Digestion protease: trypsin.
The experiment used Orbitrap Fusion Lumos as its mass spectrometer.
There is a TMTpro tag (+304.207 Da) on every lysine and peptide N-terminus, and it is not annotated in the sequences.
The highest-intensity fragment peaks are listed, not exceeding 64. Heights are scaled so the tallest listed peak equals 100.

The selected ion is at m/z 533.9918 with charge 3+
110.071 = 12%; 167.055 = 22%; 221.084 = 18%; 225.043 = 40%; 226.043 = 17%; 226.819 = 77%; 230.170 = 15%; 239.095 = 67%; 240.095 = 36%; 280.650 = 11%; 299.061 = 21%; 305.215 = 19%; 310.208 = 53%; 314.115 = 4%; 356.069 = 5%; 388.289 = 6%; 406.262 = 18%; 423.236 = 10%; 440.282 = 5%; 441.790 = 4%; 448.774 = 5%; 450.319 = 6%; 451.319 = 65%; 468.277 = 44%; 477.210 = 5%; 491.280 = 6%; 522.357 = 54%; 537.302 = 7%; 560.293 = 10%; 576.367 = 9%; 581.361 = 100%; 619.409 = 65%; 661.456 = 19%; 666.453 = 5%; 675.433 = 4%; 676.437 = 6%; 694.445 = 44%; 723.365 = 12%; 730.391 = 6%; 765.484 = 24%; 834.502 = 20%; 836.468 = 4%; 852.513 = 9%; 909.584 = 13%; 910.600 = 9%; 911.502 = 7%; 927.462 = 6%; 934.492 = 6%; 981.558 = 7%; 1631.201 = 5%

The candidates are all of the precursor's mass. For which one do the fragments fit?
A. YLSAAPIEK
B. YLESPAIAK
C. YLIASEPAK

Choice C (YLIASEPAK). Matched b and y ions by option: 3 for A, 4 for B and 10 for C.

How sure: secure
Interpreted peaks: 305.215 (cleaved tag); 310.208 (y3++); 440.282 (a1); 451.319 (y1); 468.277 (b1); 522.357 (y2); 581.361 (b2); 619.409 (y3); 666.453 (a3); 676.437 (b3-H2O); 694.445 (b3); 765.484 (b4); 834.502 (b5-H2O); 852.513 (b5); 981.558 (b6)